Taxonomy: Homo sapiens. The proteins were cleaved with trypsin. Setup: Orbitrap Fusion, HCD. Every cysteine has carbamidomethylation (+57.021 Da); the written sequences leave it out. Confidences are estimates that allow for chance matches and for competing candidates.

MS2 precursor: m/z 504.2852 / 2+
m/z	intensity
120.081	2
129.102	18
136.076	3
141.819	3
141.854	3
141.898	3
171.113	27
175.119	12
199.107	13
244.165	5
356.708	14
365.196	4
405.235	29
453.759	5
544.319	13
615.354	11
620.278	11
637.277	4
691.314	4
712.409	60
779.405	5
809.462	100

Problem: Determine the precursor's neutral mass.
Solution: 1006.556 Da, i.e. (m/z − 1.00728) × 2.

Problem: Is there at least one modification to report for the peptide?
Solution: No.

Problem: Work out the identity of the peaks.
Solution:
a2	171.11
y1	175.12
b2	199.11
y7²⁺	356.71
y8²⁺	405.24
y9²⁺	453.76
y5	544.32
y6	615.35
y7	712.41
y8	809.46

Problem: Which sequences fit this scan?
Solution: {"TPPPAAVAQR": "99%"}

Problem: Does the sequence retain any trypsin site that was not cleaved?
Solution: None were missed.

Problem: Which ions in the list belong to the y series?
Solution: y1, y5, y6, y7, y8 and y9.

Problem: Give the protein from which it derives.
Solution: Tight junction-associated protein 1 (TJAP1, Q5JTD0), residues 422 to 431.